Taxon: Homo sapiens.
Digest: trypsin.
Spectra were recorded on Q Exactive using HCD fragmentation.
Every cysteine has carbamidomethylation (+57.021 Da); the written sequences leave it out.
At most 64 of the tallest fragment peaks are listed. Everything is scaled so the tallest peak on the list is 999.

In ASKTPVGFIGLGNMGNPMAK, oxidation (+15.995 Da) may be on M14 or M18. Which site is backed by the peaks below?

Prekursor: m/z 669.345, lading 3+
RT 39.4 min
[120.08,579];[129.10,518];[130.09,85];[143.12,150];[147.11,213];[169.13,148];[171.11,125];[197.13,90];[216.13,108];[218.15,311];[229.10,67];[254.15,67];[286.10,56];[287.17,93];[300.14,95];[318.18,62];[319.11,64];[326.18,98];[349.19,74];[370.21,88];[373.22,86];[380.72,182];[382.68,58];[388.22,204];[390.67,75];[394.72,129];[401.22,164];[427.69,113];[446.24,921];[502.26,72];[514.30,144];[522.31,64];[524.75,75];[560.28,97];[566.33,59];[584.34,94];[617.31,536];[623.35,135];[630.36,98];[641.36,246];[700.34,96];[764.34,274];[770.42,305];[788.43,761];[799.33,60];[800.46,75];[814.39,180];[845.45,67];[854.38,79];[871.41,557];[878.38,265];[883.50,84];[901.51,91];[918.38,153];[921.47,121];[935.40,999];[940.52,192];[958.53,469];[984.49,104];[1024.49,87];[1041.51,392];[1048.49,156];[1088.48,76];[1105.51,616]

The modification is placed on M14, which gives ASKTPVGFIGLGNM(ox)GNPMAK. The observation of y4 at 446.24, y5 at 560.28 and y6 at 617.31 is consistent with M14 and inconsistent with M18.

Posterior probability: 99%
Peak labels:
120.08  imm. F
129.10  y1-H2O
130.09  y1-NH3
143.12  IG-CO internal
147.11  y1
169.13  PV-CO internal
171.11  IG internal
197.13  PV internal
216.13  SK internal
218.15  y2
229.10  PM internal
254.15  PVG internal
287.17  b3
300.14  PMA internal
318.18  GFI internal
319.11  GNM(ox) internal
349.19  y3
370.21  b4-H2O
382.68  y7++
388.22  b4
394.72  b8++
401.22  PVGF internal
446.24  y4
514.30  PVGFI internal
524.75  y10++
560.28  y5
566.33  b6-H2O
584.34  b6
617.31  y6
623.35  b7-H2O
641.36  b7
700.34  y7-CH4SO
764.34  y7
770.42  b8-H2O
788.43  b8
814.39  y8-CH4SO
871.41  y9-CH4SO
878.38  y8
883.50  b9-H2O
901.51  b9
918.38  y9-NH3
935.40  y9
940.52  b10-H2O
958.53  b10
984.49  y10-CH4SO
1041.51  y11-CH4SO
1048.49  y10
1088.48  y11-NH3
1105.51  y11